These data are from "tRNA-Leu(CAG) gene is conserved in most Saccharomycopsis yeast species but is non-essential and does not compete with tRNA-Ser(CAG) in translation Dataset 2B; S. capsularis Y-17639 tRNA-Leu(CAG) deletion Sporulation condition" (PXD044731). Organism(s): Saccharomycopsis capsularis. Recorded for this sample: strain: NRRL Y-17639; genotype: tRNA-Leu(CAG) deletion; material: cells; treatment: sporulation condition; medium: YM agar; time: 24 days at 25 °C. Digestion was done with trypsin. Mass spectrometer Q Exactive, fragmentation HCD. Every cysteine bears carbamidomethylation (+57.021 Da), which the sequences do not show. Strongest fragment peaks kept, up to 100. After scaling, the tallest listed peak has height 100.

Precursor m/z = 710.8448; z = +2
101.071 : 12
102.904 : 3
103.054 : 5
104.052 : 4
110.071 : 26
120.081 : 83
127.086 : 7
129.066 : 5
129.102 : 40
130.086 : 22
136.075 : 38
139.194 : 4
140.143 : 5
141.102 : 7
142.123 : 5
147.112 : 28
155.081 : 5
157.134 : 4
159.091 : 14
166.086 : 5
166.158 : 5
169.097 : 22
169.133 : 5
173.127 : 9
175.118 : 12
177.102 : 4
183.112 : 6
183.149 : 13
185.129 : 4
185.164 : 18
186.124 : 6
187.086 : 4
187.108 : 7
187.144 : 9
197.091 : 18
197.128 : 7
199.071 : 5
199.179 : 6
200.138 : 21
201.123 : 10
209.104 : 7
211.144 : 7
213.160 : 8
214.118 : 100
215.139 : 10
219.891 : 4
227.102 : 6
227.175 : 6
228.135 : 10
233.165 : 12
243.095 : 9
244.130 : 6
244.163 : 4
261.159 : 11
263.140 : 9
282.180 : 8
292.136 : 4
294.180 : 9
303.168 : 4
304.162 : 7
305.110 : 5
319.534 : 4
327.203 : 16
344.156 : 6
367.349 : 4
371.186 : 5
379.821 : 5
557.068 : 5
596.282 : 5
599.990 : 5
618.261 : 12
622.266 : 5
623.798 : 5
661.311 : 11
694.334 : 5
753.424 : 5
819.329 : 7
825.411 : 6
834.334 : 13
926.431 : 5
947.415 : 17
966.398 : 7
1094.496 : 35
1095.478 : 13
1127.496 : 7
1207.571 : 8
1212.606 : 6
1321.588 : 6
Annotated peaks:
mz,ion
147.112,y1+
294.180,y2+
596.282,y5+
834.334,y7+
947.415,y8+
1094.496,y9+
1207.571,y10+
661.311,y11++
214.118,b2+
327.203,b3+
825.411,b7+
1127.496,b10+
129.102,y1-H2O+
130.086,y1-NH3+
197.091,b2-NH3+
186.124,a2+
104.052,immonium M
120.081,immonium F
ID: VNIFLTDMGNFK, carrying a sodium ion in place of a proton (+21.982 Da) at an undetermined site
Posterior probability: 90%
Competing matches: none found
From protein: Isoleucine biosynthesis protein (DASC09_056470, A0AAV5QW21)
Position in protein: 97-108
Precursor neutral mass: 1419.675 Da